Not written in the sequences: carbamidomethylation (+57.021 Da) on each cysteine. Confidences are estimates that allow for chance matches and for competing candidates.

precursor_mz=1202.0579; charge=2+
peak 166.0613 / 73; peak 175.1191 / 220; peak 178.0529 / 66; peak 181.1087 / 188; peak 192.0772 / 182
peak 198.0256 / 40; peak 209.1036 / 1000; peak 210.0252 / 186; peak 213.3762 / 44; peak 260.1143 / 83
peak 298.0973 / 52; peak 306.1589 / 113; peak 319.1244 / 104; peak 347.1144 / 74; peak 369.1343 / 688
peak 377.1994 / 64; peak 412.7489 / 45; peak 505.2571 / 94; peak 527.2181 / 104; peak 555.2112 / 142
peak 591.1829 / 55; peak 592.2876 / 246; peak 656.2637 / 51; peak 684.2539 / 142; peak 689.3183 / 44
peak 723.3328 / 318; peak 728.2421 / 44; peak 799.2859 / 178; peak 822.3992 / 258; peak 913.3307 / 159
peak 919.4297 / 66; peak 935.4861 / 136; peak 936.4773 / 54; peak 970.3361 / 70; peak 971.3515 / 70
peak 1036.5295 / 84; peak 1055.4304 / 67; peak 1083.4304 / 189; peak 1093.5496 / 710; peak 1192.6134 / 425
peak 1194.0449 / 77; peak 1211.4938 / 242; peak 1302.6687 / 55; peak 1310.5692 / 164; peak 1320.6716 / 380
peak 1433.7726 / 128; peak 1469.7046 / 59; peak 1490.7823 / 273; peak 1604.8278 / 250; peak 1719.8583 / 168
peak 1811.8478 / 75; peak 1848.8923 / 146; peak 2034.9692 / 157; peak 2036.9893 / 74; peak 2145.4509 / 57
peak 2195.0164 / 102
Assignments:
y1 +R	175.12
y2 +M	306.16
y3 +A	377.20
y4 +Q	505.26
y5 +S	592.29
y6 +M	723.33
y7 +V	822.40
y8 +L	935.49
y9 +T	1036.53
y10 +G	1093.55
y11 +V	1192.61
y12 +Q	1320.67
y13 +L	1433.77
y14 +G	1490.78
y15 +N	1604.83
y16 +D	1719.86
y17 +E	1848.89
y18 +W	2034.97
y19 +C	2195.02
b2 +AH	209.10
b3 +C	369.13
b4 +W	555.21
b5 +E	684.25
b6 +D	799.29
b7 +N	913.33
b8 +G	970.34
b9 +L	1083.43
b10 +Q	1211.49
b11 +V	1310.57
b16	1811.85
y12-18	1302.67
a2	181.11
a4	527.22
a5	656.26
int(HC)	298.10
Possible sequences:
* AHCWEDNGLQVGTLVMSQAMR: 0.99
Mods: only the fixed ones | Molecular formula: C100H159N31O32S3 | Calculated mass: 2402.0930 Da | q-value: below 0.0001 | Taxon: Leishmania tarentolae | Neutral mass: 2402.101 Da

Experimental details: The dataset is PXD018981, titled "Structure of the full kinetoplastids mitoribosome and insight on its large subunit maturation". The study's record names Leishmania tarentolae and Trypanosoma cruzi cruzi. The sample was digested using trypsin. MS used: Q Exactive.